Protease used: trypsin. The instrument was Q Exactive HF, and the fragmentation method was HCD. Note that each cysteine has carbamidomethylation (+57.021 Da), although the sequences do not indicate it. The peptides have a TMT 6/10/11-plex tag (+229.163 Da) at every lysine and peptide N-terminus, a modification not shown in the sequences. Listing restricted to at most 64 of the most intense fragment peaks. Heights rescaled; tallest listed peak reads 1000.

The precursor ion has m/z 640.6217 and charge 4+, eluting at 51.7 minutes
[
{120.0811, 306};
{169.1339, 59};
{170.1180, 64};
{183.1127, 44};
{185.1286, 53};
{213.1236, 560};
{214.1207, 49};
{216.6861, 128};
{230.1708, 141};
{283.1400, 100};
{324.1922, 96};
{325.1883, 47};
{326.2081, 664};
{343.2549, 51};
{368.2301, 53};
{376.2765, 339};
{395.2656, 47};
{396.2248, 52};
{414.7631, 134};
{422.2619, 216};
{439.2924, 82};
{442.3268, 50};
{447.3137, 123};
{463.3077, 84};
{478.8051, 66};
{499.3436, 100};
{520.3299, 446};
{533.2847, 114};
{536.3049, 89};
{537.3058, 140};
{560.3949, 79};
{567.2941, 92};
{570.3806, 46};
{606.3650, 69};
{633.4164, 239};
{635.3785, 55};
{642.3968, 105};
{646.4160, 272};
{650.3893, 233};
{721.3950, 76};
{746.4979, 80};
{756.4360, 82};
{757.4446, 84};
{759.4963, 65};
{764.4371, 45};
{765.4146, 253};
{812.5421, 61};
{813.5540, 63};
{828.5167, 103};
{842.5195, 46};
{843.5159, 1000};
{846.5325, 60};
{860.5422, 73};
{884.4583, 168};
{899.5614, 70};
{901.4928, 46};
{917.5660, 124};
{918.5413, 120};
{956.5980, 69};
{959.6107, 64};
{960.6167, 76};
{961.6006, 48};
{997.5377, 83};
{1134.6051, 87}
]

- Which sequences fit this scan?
  LVGFISAIPANIHIYDTEK
Probability correct: 99%

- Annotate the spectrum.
  376.2765: y1
120.0811: F immonium
646.4160: b4
765.4146: y11²⁺
884.4583: y5
230.1708: intact tag
917.5660: b7
533.2847: internal-PANIH
828.5167: b6-H2O
283.1400: internal-PAN
499.3436: b3
1134.6051: y7
997.5377: y6
721.3950: y4
899.5614: b7-H2O
606.3650: y3
759.4963: b5
846.5325: b6
396.2248: internal-IPAN
343.2549: b1
442.3268: b2

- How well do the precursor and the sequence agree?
  By calculation the m/z is 640.6201, which means an error of +2.5 ppm.

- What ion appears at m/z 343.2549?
  The peak at m/z 343.2549 is the ion b1, which here means the first residue (L), charge 1+.

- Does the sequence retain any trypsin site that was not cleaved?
  It has none.